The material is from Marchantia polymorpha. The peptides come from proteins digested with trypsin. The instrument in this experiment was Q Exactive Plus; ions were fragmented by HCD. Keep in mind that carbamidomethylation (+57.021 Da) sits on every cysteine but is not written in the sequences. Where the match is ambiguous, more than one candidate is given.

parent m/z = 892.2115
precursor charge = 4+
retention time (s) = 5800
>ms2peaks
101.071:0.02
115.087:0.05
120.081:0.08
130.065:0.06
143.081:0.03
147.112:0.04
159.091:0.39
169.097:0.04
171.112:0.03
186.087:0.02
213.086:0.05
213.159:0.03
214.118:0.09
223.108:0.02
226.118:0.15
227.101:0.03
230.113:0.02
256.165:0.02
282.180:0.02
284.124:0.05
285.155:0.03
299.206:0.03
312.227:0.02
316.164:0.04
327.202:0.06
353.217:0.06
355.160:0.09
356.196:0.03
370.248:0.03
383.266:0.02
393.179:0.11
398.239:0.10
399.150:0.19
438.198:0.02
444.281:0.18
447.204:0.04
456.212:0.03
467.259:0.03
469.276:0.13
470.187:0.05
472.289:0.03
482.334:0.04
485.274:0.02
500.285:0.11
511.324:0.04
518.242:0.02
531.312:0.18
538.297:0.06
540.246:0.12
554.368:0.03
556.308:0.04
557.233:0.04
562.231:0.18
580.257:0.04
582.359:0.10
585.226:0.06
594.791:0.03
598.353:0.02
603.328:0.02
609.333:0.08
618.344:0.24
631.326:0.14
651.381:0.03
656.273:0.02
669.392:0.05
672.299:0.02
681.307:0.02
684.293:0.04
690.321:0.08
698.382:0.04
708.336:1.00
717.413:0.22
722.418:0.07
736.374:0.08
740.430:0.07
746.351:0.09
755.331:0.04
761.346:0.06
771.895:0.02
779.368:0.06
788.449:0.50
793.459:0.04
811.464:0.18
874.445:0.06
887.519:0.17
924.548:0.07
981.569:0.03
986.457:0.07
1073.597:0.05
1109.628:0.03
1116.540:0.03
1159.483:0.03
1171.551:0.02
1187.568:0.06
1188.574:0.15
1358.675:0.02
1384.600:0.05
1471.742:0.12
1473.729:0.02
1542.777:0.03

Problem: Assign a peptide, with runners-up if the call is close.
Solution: AAALAALSAALGQPQPEQTSFAPDADWVAVSSPSIK
Posterior probability: 99%

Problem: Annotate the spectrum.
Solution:
788.45	y8
159.09	imm(W)
618.34	y6
717.41	y7
399.15	int. PDAD
531.31	y5
811.46	b10
444.28	y4
887.52	y9
226.12	int. QP
469.28	b6
1471.74	y14
582.36	b7
398.24	b5
214.12	b3
355.16	int. QPE
736.37	y14++
120.08	imm(F)
722.42	b9-H2O
924.55	b11
740.43	b9
327.20	b4
585.23	int. PDADW
874.45	y35++++
213.09	int. PD
284.12	int. APD
669.39	b8
1073.60	y10
115.09	a2
147.11	y1
316.16	int. FAP
684.29	int. PDADWV
169.10	int. AP
793.46	b10-H2O
1109.63	b13
227.10	int. PE
299.21	a4
171.11	int. LG
143.08	b2
651.38	b8-H2O
981.57	b12
554.37	a7
1542.78	y15
1116.54	y21++
186.09	int. GQ
771.90	y15++
256.17	int. AAL
230.11	int. QT
101.07	imm(Q)